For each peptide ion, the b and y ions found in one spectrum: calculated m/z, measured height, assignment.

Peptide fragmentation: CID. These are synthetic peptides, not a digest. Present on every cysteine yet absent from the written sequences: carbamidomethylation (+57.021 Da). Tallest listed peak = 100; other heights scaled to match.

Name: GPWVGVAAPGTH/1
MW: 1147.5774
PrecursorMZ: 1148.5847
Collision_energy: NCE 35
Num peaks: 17
341.161 2 b3
411.199 69 y4
440.229 7 b4
482.236 33 y5
497.251 4 b5
553.273 23 y6
596.319 14 b6
652.341 6 y7
667.356 23 b7
709.363 30 y8
738.393 100 b8
808.431 26 y9
835.446 6 b9
892.468 8 b10
993.515 53 b11
994.510 48 y10
1091.563 3 y11

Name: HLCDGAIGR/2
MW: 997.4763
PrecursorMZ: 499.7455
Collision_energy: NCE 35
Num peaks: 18
175.119 4 y1
232.140 2 y2
251.150 59 b2
292.118 1 b5++
345.224 3 y3
411.181 4 b3
412.690 1 b8++
416.262 1 y4
431.216 4 y8++
473.283 36 y5
526.208 16 b4
583.229 3 b5
588.310 13 y6
654.266 2 b6
748.341 100 y7
767.350 4 b7
824.372 3 b8
861.425 29 y8

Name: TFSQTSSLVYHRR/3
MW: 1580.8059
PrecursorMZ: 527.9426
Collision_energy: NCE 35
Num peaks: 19
175.119 1 y1
234.643 1 y3++
249.123 12 b2
331.220 1 y2
336.155 1 b3
464.214 1 b4
465.767 1 y7++
468.279 1 y3
509.283 6 y8++
559.807 7 y9++
565.262 1 b5
623.836 7 y10++
631.342 1 y4
652.294 1 b6
667.352 100 y11++
704.354 1 b12++
739.326 1 b7
740.886 2 y12++
843.495 1 y6

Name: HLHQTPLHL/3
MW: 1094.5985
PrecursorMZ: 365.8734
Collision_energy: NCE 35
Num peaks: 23
126.079 1 b2++
132.102 19 y1
194.608 15 b3++
240.152 35 y4++
251.150 29 b2
258.638 55 b4++
269.161 23 y2
290.676 7 y5++
309.161 100 b5++
354.706 97 y6++
357.688 43 b6++
382.245 5 y3
388.209 32 b3
414.230 53 b7++
423.235 12 y7++
479.298 91 y4
482.759 76 b8++
516.268 6 b4
580.345 28 y5
617.315 11 b5
708.404 2 y6
714.368 2 b6
827.452 4 b7

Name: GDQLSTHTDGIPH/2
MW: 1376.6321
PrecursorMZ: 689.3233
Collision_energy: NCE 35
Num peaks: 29
253.130 33 y2
301.114 4 b3
320.158 1 y6++
366.214 1 y3
370.172 1 b7++
414.198 3 b4
423.235 8 y4
439.212 1 y8++
478.209 1 b9++
501.230 3 b5
538.262 4 y5
539.270 4 y10++
563.262 1 b11++
602.278 3 b6
603.299 22 y11++
611.789 3 b12++
639.310 9 y6
660.813 2 y12++
739.337 6 b7
776.369 8 y7
840.385 4 b8
877.416 10 y8
955.412 17 b9
964.448 18 y9
1012.433 4 b10
1077.532 3 y10
1125.517 100 b11
1205.591 1 y11
1222.570 9 b12

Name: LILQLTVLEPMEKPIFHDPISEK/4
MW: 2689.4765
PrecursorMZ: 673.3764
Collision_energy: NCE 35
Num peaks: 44
227.175 24 b2
276.155 1 y2
287.166 1 y5++
340.259 6 b3
363.187 1 y3
413.209 1 y7++
437.575 1 y11+++
468.318 9 b4
480.589 1 y12+++
486.743 1 y8++
524.269 1 y13+++
543.285 1 y9++
573.324 15 y5
581.402 16 b5
591.811 5 y10++
637.329 14 y16+++
655.859 15 y11++
668.385 1 b17+++
682.450 4 b6
688.351 3 y6
739.078 1 b19+++
754.941 1 b13++
781.518 9 b7
785.900 5 y13++
822.110 4 y21+++
825.410 7 y7
834.427 100 y14++
848.798 1 b22+++
860.010 31 b15++
894.602 7 b8
898.948 21 y15++
933.544 1 b16++
955.490 37 y16++
972.479 1 y8
1005.024 4 y17++
1023.645 5 b9
1055.548 22 y18++
1085.563 1 y9
1108.113 1 b19++
1120.698 1 b10
1164.655 1 b20++
1182.615 2 y10
1208.171 1 b21++
1380.781 1 b12

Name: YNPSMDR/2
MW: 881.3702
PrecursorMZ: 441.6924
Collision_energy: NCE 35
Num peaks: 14
175.119 1 y1
254.613 1 y4++
278.114 56 b2
290.146 1 y2
303.139 14 y5++
360.161 1 y6++
375.166 1 b3
421.186 1 y3
462.198 1 b4
508.218 1 y4
593.239 1 b5
605.271 100 y5
708.266 1 b6
719.314 1 y6

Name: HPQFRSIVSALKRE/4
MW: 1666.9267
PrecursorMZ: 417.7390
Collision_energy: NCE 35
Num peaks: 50
144.757 1 y3+++
148.060 1 y1
182.092 1 b3++
182.452 1 y4+++
216.632 1 y3++
222.787 1 b5+++
235.119 1 b2
235.141 1 y6+++
268.164 1 y7+++
273.174 2 y4++
289.493 1 b7+++
304.162 1 y2
305.859 1 y8+++
308.692 2 y5++
322.515 1 b8+++
333.677 1 b5++
334.870 1 y9+++
351.526 3 b9+++
352.208 3 y6++
363.178 1 b3
375.205 1 b10+++
377.193 1 b6++
386.903 1 y10+++
401.743 3 y7++
432.257 5 y3
433.735 2 b7++
435.926 1 y11+++
455.598 1 b12+++
458.285 1 y8++
478.612 2 y12+++
483.269 2 b8++
501.801 1 y9++
507.632 2 b13+++
510.246 34 b4
510.963 100 y13+++
526.785 6 b9++
545.341 4 y4
562.304 5 b10++
579.851 1 y10++
616.378 2 y5
653.385 2 y11++
666.347 1 b5
703.410 3 y6
717.415 1 y12++
753.379 1 b6
802.478 1 y7
915.562 1 y8
965.532 1 b8
1002.594 1 y9
1123.601 1 b10

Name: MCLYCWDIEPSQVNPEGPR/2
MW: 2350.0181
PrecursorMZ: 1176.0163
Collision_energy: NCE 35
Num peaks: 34
329.193 1 y3
405.162 1 b3
458.236 1 y4
492.249 1 y9++
555.289 16 y5
568.226 1 b4
605.297 1 y11++
669.331 15 y6
719.352 1 y13++
728.256 2 b5
768.400 6 y7
812.392 1 y14++
892.407 1 y15++
896.458 3 y8
914.336 4 b6
983.490 3 y9
1029.363 8 b7
1030.481 4 y17++
1080.543 100 y10
1110.496 1 y18++
1142.447 14 b8
1209.586 40 y11
1271.489 33 b9
1322.670 10 y12
1368.542 1 b10
1437.697 15 y13
1455.574 2 b11
1583.633 3 b12
1623.776 7 y14
1682.701 11 b13
1783.807 6 y15
1796.744 11 b14
1893.797 1 b15
1946.870 2 y16